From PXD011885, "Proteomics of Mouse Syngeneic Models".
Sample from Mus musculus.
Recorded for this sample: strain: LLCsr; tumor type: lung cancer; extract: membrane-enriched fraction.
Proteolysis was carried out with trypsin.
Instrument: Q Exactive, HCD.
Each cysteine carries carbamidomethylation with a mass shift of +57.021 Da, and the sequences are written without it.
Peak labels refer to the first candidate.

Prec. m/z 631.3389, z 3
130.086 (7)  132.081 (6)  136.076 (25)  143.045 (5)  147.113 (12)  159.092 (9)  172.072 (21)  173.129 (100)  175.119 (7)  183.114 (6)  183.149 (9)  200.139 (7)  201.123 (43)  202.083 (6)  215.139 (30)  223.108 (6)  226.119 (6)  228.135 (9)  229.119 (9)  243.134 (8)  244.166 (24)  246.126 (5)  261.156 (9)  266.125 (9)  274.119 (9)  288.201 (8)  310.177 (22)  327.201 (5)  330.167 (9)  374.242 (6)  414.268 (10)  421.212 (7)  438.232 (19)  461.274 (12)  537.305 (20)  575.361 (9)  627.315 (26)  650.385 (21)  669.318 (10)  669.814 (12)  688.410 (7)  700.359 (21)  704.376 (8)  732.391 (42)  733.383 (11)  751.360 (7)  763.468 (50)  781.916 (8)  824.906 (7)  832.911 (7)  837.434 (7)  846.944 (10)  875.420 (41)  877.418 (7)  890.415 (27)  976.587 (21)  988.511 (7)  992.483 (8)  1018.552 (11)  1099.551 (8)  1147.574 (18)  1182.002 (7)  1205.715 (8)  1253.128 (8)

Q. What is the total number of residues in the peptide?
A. It has 17 residues.

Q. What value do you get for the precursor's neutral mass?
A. It is 1890.995 Da, since (m/z − 1.00728) × 3 gives that value.

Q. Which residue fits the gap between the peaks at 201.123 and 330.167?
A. Subtraction gives 129.044, which matches the residue mass of glutamate (E) (129.043).

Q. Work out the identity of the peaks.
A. 147.113 is y1 +K, 374.242 is y3 +NL, 875.420 is y8, 988.511 is y9 +L, 627.315 is y11++ +HQ, 732.391 is y13++ +PI, 781.916 is y14++ +V, 201.123 is b2 +TV, 330.167 is b3 +E, 130.086 is y1-NH3, 1099.551 is y10-NH3, 837.434 is y15-H2O++, 183.114 is b2-H2O, 751.360 is b14-NH3++, 173.129 is a2

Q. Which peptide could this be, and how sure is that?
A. TVEVPIHQLPASMDNLK
Est. probability: 0.99

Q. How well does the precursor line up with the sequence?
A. The m/z calculates to 631.3364, so the error is +4.0 ppm.

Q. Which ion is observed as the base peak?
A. Peak m/z 173.129 -> a2: the first 2 residues (TV), charge 1+, minus CO.